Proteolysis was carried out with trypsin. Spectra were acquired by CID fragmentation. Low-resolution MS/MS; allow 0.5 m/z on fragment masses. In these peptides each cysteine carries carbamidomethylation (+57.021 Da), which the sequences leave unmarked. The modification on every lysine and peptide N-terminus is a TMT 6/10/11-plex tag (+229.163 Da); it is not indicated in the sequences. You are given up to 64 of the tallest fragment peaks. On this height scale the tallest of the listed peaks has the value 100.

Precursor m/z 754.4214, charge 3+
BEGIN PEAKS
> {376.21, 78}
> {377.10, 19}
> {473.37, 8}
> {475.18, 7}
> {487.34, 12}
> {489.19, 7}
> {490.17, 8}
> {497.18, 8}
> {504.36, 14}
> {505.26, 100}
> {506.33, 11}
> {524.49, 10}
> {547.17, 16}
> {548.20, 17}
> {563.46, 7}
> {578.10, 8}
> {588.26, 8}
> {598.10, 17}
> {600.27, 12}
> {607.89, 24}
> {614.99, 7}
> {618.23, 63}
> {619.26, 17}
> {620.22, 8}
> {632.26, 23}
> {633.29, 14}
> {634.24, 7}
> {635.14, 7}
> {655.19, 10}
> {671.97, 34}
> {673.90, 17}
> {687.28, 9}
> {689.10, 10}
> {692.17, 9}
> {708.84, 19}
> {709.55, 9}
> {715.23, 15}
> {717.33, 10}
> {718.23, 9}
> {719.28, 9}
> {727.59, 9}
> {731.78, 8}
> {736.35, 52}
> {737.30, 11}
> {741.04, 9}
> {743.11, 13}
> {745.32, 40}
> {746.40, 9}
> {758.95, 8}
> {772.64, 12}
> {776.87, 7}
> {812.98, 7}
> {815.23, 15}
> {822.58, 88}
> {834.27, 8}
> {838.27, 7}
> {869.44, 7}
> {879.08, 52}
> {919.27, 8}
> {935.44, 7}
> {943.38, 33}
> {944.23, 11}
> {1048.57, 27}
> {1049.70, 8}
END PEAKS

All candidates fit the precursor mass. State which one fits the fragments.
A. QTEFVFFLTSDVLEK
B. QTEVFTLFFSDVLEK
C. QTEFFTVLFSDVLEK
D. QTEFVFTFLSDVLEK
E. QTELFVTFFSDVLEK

B fits best. Match counts for b and y ions: 7 for A, 10 for B, 6 for C, 7 for D and 7 for E.

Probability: 99%
Assignments: 376.21 is y1 | 377.10 is y1 M+1 | 487.34 is y2-H2O | 505.26 is y2 | 506.33 is y2 M+1 | 588.26 is b3 | 600.27 is y3-H2O | 618.23 is y3 | 619.26 is y3 M+1 | 671.97 is b9++ | 687.28 is b4 | 717.33 is y4 | 822.58 is b12++ | 834.27 is b5 | 879.08 is b13++ | 935.44 is b6 | 943.38 is b14++ | 1048.57 is b7 | 1049.70 is b7 M+1